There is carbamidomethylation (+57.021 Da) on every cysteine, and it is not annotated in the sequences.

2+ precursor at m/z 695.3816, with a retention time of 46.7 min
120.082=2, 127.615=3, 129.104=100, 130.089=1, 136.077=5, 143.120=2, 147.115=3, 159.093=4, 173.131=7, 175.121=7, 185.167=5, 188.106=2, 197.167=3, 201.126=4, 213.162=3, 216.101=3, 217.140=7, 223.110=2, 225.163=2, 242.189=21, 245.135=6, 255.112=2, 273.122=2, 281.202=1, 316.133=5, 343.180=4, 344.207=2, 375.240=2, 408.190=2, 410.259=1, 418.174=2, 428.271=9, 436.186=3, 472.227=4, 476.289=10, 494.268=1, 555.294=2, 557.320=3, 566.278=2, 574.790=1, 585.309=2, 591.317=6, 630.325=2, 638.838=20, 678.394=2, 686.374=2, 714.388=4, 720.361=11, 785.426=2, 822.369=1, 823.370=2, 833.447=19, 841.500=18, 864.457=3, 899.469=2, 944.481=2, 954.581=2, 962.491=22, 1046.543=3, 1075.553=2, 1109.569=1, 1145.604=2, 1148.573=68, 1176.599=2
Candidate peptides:
#1 IKWELEDTSLR 99%
Mods: none; Calculated mass: 1388.7300 Da; Precursor mass error: +13.4 ppm; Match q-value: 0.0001; Stretches of unproven order: S9-L10
Matched peaks:
175.121,y(1)
375.240,y(3)
476.289,y(4)
591.317,y(5)
720.361,y(6)
833.447,y(7)
962.491,y(8)
1148.573,y(9)
574.790,y(9)^2
638.838,y(10)^2
242.189,b(2)
428.271,b(3)
557.320,b(4)
944.481,y(8)-18
566.278,y(9)-17^2
630.325,y(10)-17^2
225.163,b(2)-17
410.259,b(3)-18
686.374,precursor-18^2
173.131,internal SL-28
201.126,internal SL
316.133,internal WE
159.093,imm. W
Probably mixed in: MIVFNAPVQQDK/2 at m/z 695.37, with y(1) 147.115, b(2) 245.135, b(3) 344.207, y(6) 714.388, y(7) 785.426, y(8) 899.469, y(9) 1046.543, y(10) 1145.604

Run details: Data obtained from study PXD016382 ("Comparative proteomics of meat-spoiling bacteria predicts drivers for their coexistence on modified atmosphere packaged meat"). Conditions of this sample: material: bacterial cells; medium: meat simulation medium; time: exponential growth phase. Proteolysis was carried out with trypsin. The measurements used Q Exactive HF-X as the mass spectrometer and HCD for fragmentation.